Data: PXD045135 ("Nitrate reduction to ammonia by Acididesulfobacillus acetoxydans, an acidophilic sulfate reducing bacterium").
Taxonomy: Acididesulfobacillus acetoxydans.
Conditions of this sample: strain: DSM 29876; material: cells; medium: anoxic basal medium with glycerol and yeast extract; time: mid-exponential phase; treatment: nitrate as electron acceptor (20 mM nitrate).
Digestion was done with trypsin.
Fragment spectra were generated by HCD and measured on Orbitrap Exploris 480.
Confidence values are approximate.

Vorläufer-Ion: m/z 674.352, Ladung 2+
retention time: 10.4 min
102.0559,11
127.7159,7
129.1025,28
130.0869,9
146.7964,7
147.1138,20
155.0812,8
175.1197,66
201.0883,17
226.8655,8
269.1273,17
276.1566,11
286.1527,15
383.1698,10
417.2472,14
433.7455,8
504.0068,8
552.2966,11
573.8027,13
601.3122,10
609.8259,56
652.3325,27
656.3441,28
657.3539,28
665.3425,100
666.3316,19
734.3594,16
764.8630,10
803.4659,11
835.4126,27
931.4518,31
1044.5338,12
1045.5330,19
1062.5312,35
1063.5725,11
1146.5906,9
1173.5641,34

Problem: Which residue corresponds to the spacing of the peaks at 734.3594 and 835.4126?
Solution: The interval measures 101.0532 and matches threonine (T), residue mass 101.0477.

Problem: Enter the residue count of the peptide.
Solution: 11 residues long.

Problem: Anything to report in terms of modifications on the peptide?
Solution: No, none to report.

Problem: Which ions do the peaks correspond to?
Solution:
- 175.1197: y1 +R
- 417.2472: y3 +LE
- 734.3594: y6 +STE
- 835.4126: y7 +T
- 1062.5312: y9 +NL
- 609.8259: y10^2 +R
- 286.1527: b2 +ER
- 931.4518: b8
- 1044.5338: b9 +L
- 1173.5641: b10 +E
- 1045.5330: y9-NH3
- 601.3122: y10-NH3^2
- 269.1273: b2-NH3
- 383.1698: b3-NH3
- 102.0559: a1
- 665.3425: precursor-H2O^2

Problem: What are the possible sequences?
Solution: ERNLTSTELER
Confidence in the match: 0.99
Lower-ranked matches: none found

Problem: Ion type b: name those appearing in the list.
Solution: b2, b8, b9 and b10.

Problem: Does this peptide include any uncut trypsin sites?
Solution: 1 (after R2).